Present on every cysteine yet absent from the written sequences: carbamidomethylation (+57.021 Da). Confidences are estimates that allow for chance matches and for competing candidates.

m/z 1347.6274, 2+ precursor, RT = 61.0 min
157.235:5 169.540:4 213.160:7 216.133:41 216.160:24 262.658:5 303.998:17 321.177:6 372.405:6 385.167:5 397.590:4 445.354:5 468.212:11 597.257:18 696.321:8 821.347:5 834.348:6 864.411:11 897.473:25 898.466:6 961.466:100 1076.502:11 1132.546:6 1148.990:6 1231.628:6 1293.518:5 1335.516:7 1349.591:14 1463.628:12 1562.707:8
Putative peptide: VLVSGPATDYEVNGTDDPPAVEM(ox)SSK [very likely, 90%]
Calculated mass: 2693.2378 Da
Share of listed intensity explained: 72%
Protein match: Aquaporin 1a (aqp1a.1, Q6NZ72)
Position in protein: 235-260
Measured neutral mass: 2693.240 Da
Ion assignments: 321.177 is y3, 468.212 is y4, 597.257 is y5, 696.321 is y6, 864.411 is y8, 961.466 is y9, 1076.502 is y10, 1349.591 is y13, 1463.628 is y14, 1562.707 is y15, 213.160 is b2, 1132.546 is b11, 1231.628 is b12, 216.133 is y2-H2O, 897.473 is y9-CH4SO

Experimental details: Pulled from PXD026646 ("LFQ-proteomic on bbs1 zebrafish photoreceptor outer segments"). Material from Danio rerio was analysed. Study of the role of Bbs1/BBSome in zebrafish photoreceptor outer segment protein composition. Outer segments were mechanically isolated and sucrose-gradient enriched from adult (5 month) zygotic bbs1 mutants and wild-type sibling controls (4 pooled samples each) and analysed by label-free quantitative proteomics. Conditions of this sample: material: photoreceptor outer segments (retina); genotype: bbs1 knockout; time: adult, 5 months; extract: sucrose gradient enriched outer segments. Proteolysis: trypsin. Tandem mass spectra were obtained on Q Exactive HF by means of HCD fragmentation.